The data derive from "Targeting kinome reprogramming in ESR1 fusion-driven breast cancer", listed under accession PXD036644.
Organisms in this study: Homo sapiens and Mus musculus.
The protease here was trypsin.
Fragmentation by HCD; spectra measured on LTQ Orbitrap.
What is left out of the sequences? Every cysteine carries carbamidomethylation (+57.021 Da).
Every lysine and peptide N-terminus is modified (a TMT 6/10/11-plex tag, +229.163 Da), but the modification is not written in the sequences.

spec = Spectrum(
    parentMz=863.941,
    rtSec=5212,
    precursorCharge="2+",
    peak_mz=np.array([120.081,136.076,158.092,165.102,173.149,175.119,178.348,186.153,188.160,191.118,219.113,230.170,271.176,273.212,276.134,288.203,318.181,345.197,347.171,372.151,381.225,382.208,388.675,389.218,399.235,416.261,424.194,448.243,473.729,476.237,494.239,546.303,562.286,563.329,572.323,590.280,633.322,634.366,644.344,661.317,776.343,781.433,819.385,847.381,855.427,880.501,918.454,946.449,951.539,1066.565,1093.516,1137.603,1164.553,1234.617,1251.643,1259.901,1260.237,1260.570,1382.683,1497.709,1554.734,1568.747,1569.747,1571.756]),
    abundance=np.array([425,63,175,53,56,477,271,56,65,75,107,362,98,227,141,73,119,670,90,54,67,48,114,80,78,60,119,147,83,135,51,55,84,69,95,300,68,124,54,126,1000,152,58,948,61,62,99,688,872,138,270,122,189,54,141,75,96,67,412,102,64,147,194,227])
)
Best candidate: DMNADAVFAFQLR - high, 99%
Molecular formula: C74[13C]4H120N19[15N]O22S
Calculated monoisotopic mass: 1725.8711 Da
Measured neutral mass: 1725.867 Da
Stretches of unproven order: none
Explained peaks:
  175.119 y1 +R
  288.203 y2 +L
  416.261 y3 +Q
  563.329 y4 +F
  634.366 y5 +A
  781.433 y6 +F
  880.501 y7 +V
  951.539 y8 +A
  1066.565 y9 +D
  1137.603 y10 +A
  1251.643 y11 +N
  1382.683 y12 +M
  345.197 b1 +D
  476.237 b2 +M
  590.280 b3 +N
  661.317 b4 +A
  776.343 b5 +D
  847.381 b6 +A
  946.449 b7 +V
  1093.516 b8 +F
  1164.553 b9 +A
  158.092 y1-NH3
  271.176 y2-NH3
  399.235 y3-NH3
  546.303 y4-NH3
  1234.617 y11-NH3
  448.243 a2
  562.286 a3
  633.322 a4
  819.385 a6
  918.454 a7
  855.427 p-NH3(2+)
  191.118 internal-FA-CO
  219.113 internal-FA
  276.134 internal-FQ
  318.181 internal-AVF
  347.171 internal-AFQ
  372.151 internal-NADA
  389.218 internal-FQL
  494.239 internal-FAFQ
  120.081 imm(F)
  230.170 tag ion